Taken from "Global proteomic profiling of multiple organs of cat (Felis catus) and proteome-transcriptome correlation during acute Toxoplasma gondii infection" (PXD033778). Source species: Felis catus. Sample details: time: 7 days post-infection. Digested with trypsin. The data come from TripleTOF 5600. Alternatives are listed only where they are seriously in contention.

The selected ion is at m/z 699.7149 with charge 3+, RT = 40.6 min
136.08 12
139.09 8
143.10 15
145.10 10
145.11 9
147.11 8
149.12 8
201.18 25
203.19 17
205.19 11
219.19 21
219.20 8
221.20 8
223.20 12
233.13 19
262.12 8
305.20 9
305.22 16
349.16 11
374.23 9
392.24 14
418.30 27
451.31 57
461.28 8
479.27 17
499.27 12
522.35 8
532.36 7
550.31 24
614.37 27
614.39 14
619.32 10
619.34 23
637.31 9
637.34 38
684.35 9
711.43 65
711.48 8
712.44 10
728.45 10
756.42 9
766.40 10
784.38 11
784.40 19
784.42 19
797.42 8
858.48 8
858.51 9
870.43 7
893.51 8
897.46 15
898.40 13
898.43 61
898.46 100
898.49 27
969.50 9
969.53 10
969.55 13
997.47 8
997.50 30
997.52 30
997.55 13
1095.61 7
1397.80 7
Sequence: (itraq8)-SSASFNVIEFPYK(itraq8) (0.99)
PTMs: an iTRAQ 8-plex tag on the N-terminus and an iTRAQ 8-plex tag on K13 | Elemental formula: C84[13C]14H149N21[15N]2O27 | Theoretical neutral mass: 2096.1404 Da | Share of listed intensity explained: 42% | Bonds covered: 11 of 12 | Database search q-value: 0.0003 | Protein's organism: Felis catus | Neutral mass: 2096.123 Da | Residues whose order the peaks leave open: I8-E9
Ions assigned:
m/z 136.08: imm. Y
m/z 262.12: int FN
m/z 392.24: b1
m/z 451.31: y1
m/z 479.27: b2
m/z 550.31: b3
m/z 614.39: y2
m/z 619.34: b4-H2O
m/z 637.34: b4
m/z 711.43: y3
m/z 756.42: a5
m/z 766.40: b5-H2O
m/z 784.42: b5
m/z 858.51: y4
m/z 898.46: b6
m/z 969.53: y5-H2O
m/z 997.52: b7